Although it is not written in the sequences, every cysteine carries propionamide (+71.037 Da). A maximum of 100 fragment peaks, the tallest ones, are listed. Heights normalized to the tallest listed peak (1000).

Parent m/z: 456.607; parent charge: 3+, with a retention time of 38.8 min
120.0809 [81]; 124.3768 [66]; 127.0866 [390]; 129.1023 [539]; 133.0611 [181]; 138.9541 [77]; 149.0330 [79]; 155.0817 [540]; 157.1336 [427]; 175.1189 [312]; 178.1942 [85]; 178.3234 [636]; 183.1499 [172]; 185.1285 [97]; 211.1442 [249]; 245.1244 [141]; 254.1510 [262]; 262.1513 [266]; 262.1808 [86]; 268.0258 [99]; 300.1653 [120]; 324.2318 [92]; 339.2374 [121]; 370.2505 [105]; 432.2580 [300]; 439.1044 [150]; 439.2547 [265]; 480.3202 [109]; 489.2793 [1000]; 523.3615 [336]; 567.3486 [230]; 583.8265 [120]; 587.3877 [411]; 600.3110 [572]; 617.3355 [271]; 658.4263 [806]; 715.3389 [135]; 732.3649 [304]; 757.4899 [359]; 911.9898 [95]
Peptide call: ALKPLIDQGGLSR
Probability correct: 0.99
Lower-ranked matches: none found
Molecular formula: C60H106N18O18
Calculated monoisotopic mass: 1366.7932 Da
Share of listed intensity explained: 50%
Bond coverage: 8 of 12
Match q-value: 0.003
Observed mass: 1366.799 Da
Cleavage: one end was not made by the enzyme
Peak labels:
  157.1336 a2
  175.1189 y1
  183.1499 int. PL-CO
  185.1285 b2
  211.1442 int. PL
  245.1244 y2-NH3
  262.1513 y2
  262.1808 b5 2+
  300.1653 y6-H2O 2+
  339.2374 int. LKP
  432.2580 y4
  439.2547 int. PLID
  489.2793 y5
  523.3615 b5
  583.8265 y11-NH3 2+
  600.3110 y6-NH3
  617.3355 y6
  715.3389 y7-NH3
  732.3649 y7

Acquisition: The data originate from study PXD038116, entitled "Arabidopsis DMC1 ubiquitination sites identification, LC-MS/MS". In vitro ubiquitinated recombinant DMC1 reduced with DTT, alkylated with acrylamide, FASP trypsin digestion; nanoLC (EASY-nLC 1200, C18) on Orbitrap Fusion Lumos, data-dependent HCD MS/MS. Sample conditions: organism: Arabidopsis thaliana; material: recombinant DMC1 protein purified from Escherichia coli; treatment: in vitro ubiquitination assay. The sample was digested using trypsin. Source instrument: Orbitrap Fusion Lumos.